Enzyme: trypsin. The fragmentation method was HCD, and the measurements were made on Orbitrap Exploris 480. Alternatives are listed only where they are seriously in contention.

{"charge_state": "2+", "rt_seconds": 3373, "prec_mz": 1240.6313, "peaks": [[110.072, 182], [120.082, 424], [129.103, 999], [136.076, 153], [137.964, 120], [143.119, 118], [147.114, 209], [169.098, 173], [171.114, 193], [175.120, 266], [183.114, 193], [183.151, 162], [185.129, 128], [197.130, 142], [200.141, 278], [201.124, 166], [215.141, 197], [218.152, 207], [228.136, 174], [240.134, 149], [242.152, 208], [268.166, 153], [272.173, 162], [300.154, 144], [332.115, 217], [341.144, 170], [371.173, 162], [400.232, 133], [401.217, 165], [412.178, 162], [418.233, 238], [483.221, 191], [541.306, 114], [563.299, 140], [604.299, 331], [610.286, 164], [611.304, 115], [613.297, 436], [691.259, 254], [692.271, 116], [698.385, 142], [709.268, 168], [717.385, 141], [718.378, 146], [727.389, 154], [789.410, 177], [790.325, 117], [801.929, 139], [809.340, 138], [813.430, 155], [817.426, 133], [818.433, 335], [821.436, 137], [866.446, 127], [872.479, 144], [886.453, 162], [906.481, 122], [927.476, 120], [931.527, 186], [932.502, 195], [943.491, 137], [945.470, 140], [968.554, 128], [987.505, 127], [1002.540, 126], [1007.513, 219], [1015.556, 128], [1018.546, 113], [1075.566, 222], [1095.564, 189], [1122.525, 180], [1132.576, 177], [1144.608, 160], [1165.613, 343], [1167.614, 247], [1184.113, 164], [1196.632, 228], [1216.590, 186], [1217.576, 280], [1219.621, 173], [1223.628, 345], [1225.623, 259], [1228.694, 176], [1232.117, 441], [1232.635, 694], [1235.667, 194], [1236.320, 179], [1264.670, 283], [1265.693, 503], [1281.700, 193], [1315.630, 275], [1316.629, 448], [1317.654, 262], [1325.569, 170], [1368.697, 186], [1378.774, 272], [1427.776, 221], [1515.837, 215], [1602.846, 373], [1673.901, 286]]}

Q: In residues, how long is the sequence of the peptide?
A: Number of residues: 23.

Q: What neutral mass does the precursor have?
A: 2479.248 Da [(m/z − 1.00728) × 2].

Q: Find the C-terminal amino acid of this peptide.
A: Lysine, i.e. K.

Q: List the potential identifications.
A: DTDFTEVASHLVSFLTLGEAEAK
P(correct): 90%

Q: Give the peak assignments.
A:
mz,ion
110.07,imm(H)
120.08,imm(F)
129.10,y1-H2O
147.11,y1
200.14,y2-H2O
201.12,y2-NH3
218.15,y2
332.12,b3
418.23,y4
604.30,y6
691.26,b6-H2O
709.27,b6
717.39,y7
790.33,b7-H2O
818.43,y8
931.53,y9
1132.58,y21++
1165.61,y11
1232.12,precursor-NH3++
1315.63,b12